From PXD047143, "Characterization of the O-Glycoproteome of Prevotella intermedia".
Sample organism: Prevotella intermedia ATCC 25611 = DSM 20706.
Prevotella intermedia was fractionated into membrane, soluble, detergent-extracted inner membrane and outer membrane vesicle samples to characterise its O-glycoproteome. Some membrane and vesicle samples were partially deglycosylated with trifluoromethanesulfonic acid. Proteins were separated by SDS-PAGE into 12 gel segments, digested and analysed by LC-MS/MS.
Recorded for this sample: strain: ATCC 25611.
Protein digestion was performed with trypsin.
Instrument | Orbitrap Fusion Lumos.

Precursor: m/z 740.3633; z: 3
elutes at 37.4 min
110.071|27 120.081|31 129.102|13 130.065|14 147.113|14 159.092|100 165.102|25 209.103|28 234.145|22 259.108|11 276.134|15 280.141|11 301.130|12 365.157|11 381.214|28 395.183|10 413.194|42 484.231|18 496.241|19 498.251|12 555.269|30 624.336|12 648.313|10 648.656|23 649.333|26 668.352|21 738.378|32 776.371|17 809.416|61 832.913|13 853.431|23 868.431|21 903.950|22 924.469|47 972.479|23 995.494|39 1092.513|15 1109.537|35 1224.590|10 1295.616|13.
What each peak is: y1+ +K (147.113), y2+ +S (234.145), y3+ +F (381.214), y4+ +D (496.241), y5+ +K (624.336), y6+ +N (738.378), y7+ +A (809.416), y8+ +W (995.494), y8++ (498.251), y9+ +N (1109.537), y10+ +W (1295.616), y10++ (648.313), y14++ (776.371), y15++ +L (832.913), y16++ +A (868.431), y17++ +A (903.950), y18++ +H (972.479), y18+++ (648.656), b2+ +FQ (276.134), b3+ +H (413.194), b4+ +A (484.231), b5+ +A (555.269), b6+ +L (668.352), b9+ +AGG (853.431), b10+ +A (924.469), b12+ +WN (1224.590), y1-H2O+ (129.102), y9-NH3+ (1092.513), b2-NH3+ (259.108), b3-H2O+ (395.183), int. HA (209.103), int. HAA (280.141), int. WN (301.130), imm. H (110.071), imm. F (120.081), imm. W (159.092)
Interpretation: FQHAALAGGAWNWANKDFSK (prob. 0.99)
Molecular formula: C103H143N29O27
Theoretical neutral mass: 2218.0708 Da
Matched intensity: 92%
Cleavages seen: 16 of 19
Measured neutral mass: 2218.068 Da
Residues the ladder does not order: F1-Q2, A7-G9